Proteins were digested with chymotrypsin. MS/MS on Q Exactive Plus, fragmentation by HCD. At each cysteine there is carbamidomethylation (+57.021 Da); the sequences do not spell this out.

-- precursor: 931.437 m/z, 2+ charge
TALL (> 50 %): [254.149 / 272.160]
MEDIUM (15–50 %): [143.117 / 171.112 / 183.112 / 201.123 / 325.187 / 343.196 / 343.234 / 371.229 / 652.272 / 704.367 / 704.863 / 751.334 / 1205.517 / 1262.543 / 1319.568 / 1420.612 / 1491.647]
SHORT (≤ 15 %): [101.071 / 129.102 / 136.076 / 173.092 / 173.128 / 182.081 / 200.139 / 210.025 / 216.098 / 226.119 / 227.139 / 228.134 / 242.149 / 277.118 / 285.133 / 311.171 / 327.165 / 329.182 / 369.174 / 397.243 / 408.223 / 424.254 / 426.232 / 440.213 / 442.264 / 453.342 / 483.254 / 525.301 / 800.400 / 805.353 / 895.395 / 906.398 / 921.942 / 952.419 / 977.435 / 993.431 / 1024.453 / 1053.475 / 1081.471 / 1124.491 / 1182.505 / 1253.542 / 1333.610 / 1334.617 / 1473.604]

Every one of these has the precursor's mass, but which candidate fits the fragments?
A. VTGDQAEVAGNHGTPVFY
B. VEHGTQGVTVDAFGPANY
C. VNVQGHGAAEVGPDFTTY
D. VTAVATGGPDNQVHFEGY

D, namely VTAVATGGPDNQVHFEGY. Compare the matched b and y ions: 2 for A, 1 for B, 1 for C and 13 for D.

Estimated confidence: very high, 99%
Annotated peaks: 101.071 = immonium Q, 136.076 = immonium Y, 143.117 = internal AV-CO, 171.112 = internal AV, 173.092 = internal TA, 173.128 = a2, 182.081 = y1, 183.112 = b2-H2O, 200.139 = internal QV-CO, 201.123 = b2, 216.098 = internal TGG, 228.134 = internal QV, 242.149 = internal AVA, 254.149 = b3-H2O, 272.160 = b3, 277.118 = internal FE, 285.133 = internal HF, 329.182 = internal VATG, 343.196 = internal TAVA, 343.234 = a4, 371.229 = b4, 424.254 = b5-H2O, 442.264 = b5, 525.301 = b6-H2O, 652.272 = y5, 751.334 = y6, 993.431 = y8, 1205.517 = y10, 1262.543 = y11, 1319.568 = y12, 1420.612 = y13, 1491.647 = y14